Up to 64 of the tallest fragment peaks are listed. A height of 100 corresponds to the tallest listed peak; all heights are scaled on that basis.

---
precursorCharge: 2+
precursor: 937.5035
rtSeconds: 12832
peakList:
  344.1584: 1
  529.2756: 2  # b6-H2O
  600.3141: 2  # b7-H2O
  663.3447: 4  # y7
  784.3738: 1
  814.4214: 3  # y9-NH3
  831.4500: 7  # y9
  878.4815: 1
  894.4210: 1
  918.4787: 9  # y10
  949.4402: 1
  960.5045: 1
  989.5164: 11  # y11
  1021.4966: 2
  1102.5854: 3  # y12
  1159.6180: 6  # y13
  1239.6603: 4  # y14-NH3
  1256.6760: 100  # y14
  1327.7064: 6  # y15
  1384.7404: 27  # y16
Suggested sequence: TAGFLGAPGLASPAGVFGGAR, 90%
PTMs: none | Monoisotopic mass: 1872.9846 Da | Mass error: +4.2 ppm | Intensity explained: 95% | Source protein: Cleavage and polyadenylation specificity factor subunit 2 (BN1205_070500, V4Z8X8) | Location: 614-634

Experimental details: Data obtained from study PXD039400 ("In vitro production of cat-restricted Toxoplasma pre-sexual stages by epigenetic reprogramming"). The study covers Homo sapiens and Toxoplasma gondii RH. Experimental condition: strain: RH AP2XII-1 mAID / AP2XI-2 mAID; material: infected human foreskin fibroblast cells; genotype: AP2XII-1 and AP2XI-2 conditional double knockdown (auxin-inducible degron); treatment: indole-3-acetic acid (AP2 depletion); time: 48 h; medium: DMEM with 10% fetal bovine serum. Protease used: trypsin. Spectra were acquired on Q Exactive HF.